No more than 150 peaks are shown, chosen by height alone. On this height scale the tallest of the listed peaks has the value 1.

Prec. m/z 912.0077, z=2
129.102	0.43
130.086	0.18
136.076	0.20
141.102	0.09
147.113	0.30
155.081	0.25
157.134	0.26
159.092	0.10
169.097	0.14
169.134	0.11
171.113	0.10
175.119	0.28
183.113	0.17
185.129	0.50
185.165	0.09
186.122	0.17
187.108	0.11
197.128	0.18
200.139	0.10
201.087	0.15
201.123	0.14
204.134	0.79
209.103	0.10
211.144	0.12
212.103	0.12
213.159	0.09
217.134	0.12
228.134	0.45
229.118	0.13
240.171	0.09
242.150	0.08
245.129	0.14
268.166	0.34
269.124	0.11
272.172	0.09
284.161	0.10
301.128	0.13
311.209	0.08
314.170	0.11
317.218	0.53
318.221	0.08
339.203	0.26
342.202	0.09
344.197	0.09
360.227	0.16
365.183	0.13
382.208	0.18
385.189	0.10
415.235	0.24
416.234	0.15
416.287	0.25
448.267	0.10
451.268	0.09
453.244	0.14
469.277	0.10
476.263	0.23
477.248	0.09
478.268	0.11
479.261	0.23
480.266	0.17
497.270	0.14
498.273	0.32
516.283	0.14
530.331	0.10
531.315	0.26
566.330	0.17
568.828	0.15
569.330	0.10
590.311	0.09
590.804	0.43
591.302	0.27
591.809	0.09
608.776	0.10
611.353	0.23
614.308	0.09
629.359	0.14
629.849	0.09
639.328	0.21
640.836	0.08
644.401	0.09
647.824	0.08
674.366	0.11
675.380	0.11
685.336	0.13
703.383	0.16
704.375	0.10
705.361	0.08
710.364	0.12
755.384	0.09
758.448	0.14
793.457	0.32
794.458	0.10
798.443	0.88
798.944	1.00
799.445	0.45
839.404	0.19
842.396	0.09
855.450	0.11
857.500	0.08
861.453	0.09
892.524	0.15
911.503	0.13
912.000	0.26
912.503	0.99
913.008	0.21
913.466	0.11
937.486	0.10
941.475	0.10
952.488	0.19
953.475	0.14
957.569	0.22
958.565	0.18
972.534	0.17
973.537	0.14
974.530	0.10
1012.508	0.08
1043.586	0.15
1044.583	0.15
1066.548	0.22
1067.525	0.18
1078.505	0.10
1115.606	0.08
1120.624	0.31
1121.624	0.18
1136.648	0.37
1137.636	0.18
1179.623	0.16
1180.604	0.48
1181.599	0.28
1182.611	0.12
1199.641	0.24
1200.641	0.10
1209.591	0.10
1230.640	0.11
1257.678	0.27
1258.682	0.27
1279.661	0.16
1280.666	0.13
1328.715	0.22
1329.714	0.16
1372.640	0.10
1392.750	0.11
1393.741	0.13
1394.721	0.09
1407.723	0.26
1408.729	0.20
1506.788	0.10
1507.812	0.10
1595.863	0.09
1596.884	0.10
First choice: INPGLAHYAEIIDVLGK (confident, 99%)
Mods: none | Chemical formula: C84H135N21O24 | Calculated mass: 1821.9989 Da | Error: +1.1 ppm | Explained intensity: 42% | Backbone bonds with an ion: 13 of 16 | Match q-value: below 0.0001
Fragment assignments: 147.113: y(1) +K; 204.134: y(2) +G; 317.218: y(3) +L; 416.287: y(4) +V; 531.315: y(5) +D; 644.401: y(6) +I; 957.569: y(9) +AEI; 1120.624: y(10) +Y; 1257.678: y(11) +H; 1328.715: y(12) +A; 1595.863: y(15) +PGL; 798.443: y(15)++; 228.134: b(2) +IN; 382.208: b(4) +PG; 566.330: b(6) +LA; 703.383: b(7) +H; 937.486: b(9) +YA; 1179.623: b(11) +EI; 590.311: b(11)++; 1407.723: b(13) +ID; 704.375: b(13)++; 1506.788: b(14) +V; 129.102: y(1)-H2O; 130.086: y(1)-NH3; 186.122: y(2)-H2O; 187.108: y(2)-NH3; 365.183: b(4)-NH3; 478.268: b(5)-NH3; 200.139: a(2); 912.000: prec++; 242.150: internal GLA; 268.166: internal PGL; 269.124: internal NPG; 314.170: internal AEI; 339.203: internal PGLA; 342.202: internal IID; 476.263: internal PGLAH; 639.328: internal PGLAHY; 136.076: immonium Y; 318.221: y(3) isotope; 798.944: y(15)++ isotope; 799.445: y(15)++ 2nd isotope; 958.565: y(9) isotope; 1121.624: y(10) isotope; 1258.682: y(11) isotope; 1329.714: y(12) isotope; 1408.729: b(13) isotope

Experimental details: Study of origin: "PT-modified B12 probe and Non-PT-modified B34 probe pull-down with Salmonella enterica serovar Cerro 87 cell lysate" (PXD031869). The sample was prepared from Salmonella enterica subsp. enterica serovar Cerro. The sample: strain: Cerro 87; material: cell lysate pull-down; medium: LB; treatment: PT-modified DNA probe B12 pull-down. The protease used was trypsin. Instrument = Q Exactive.